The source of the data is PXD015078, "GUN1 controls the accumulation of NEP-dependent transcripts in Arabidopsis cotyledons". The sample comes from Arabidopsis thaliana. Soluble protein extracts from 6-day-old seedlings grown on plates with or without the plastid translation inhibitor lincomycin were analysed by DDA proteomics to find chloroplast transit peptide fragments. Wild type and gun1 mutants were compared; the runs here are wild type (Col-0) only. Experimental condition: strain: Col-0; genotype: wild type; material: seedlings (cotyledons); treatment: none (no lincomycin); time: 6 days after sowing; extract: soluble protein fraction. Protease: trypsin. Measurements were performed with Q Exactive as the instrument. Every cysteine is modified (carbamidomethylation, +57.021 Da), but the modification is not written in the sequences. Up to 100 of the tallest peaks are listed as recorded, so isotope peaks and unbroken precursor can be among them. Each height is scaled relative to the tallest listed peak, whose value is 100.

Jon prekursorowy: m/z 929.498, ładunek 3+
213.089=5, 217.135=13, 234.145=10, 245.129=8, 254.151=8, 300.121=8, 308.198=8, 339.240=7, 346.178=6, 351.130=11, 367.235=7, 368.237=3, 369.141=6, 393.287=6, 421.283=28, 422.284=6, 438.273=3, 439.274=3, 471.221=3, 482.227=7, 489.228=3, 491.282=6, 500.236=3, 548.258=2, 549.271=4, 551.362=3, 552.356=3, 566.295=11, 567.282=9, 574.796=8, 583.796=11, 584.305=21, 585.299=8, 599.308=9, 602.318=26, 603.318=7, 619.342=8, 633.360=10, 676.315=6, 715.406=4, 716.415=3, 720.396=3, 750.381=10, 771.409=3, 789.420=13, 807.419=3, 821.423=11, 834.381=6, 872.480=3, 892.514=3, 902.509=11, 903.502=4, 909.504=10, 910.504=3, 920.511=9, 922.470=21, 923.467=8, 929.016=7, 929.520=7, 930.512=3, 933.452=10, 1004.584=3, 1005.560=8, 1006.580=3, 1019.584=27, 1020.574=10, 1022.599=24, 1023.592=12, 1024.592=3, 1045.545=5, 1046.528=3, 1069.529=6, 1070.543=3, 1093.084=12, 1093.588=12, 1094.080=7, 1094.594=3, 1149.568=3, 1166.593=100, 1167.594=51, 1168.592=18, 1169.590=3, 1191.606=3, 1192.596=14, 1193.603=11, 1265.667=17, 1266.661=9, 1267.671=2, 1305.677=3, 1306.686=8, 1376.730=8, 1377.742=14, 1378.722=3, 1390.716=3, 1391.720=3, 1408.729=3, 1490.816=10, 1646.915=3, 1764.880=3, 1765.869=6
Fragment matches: 234.15 -> y2 +SK | 491.28 -> y5 +SAV | 619.34 -> y6 +Q | 750.38 -> y7 +M | 821.42 -> y8 +A | 922.47 -> y9 +T | 1069.53 -> y10 +F | 1166.59 -> y11 +P | 583.80 -> y11^2 | 1265.67 -> y12 +V | 1378.72 -> y13 +I | 1764.88 -> y17 | 1093.08 -> y21^2 | 489.23 -> b5 | 602.32 -> b6 +L | 909.50 -> b9 +PPL | 1022.60 -> b10 +L | 1408.73 -> b14 | 1149.57 -> y11-NH3 | 574.80 -> y11-H2O^2 | 471.22 -> b5-H2O | 584.31 -> b6-H2O | 585.30 -> b6-NH3 | 1004.58 -> b10-H2O | 1005.56 -> b10-NH3 | 1390.72 -> b14-H2O | 1391.72 -> b14-NH3 | 213.09 -> PD internal | 217.14 -> PF-CO internal | 245.13 -> PF internal | 300.12 -> PDS internal | 308.20 -> LPP internal | 346.18 -> PFT internal | 421.28 -> LPPL internal | 500.24 -> PDSSI internal | 548.26 -> PFTAM internal | 599.31 -> PDSSIV internal | 633.36 -> PPLLPD internal | 676.32 -> PFTAMQ internal | 422.28 -> LPPL internal iso1 | 603.32 -> b6 iso1 | 910.50 -> b9 iso1 | 923.47 -> y9 iso1 | 1093.59 -> y21^2 iso1 | 1094.08 -> y21^2 iso2 | 1167.59 -> y11 iso1 | 1168.59 -> y11 iso2 | 1169.59 -> y11 iso3 | 1266.66 -> y12 iso1 | 1267.67 -> y12 iso2
Top hit: ATTTNLPPLLPDSSIVPFTAMQSAVSK (secure, 99%)
Elemental formula: C124H204N30O40S
Theoretical neutral mass: 2785.4572 Da
Bonds covered: 14 of 26
Measured neutral mass: 2785.472 Da
Residues the ladder does not order: A1-N5, P7-L9, P11-S14, S23-V25, S26-K27